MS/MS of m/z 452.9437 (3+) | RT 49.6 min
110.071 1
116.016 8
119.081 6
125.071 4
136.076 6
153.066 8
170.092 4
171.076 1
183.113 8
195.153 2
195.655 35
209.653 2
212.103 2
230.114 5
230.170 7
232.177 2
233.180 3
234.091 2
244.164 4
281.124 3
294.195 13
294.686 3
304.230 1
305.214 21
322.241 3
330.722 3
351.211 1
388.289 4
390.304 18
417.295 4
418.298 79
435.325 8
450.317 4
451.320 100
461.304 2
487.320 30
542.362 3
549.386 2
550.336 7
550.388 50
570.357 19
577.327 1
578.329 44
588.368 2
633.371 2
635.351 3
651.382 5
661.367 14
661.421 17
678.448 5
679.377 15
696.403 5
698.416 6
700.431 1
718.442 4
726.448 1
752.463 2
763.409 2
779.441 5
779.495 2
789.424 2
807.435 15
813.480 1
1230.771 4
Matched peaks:
  451.32 y1
  779.50 y5
  418.30 b1
  578.33 b2
  635.35 b3
  390.30 a1
  550.34 a2
  305.21 tag ion
Leading candidate: (tmtpro)-IC(cam)GSALK(tmtpro)
P(correct): 40%
Also possible: (tmtpro)-LC(cam)GSALK(tmtpro) (prob. 40%)
Mass alone cannot separate the I and L versions.
Neutral mass: 1355.809 Da

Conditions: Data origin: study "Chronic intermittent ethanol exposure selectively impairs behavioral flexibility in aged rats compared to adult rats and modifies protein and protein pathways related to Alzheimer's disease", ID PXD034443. The sample derives from Rattus norvegicus. Experimental condition: material: hippocampus; time: young adult (8 weeks old at start); tmt mix: ethanol gavage and water gavage rats; fraction: 12. Peptides were generated by digestion with trypsin. Instrument used: Q Exactive HF.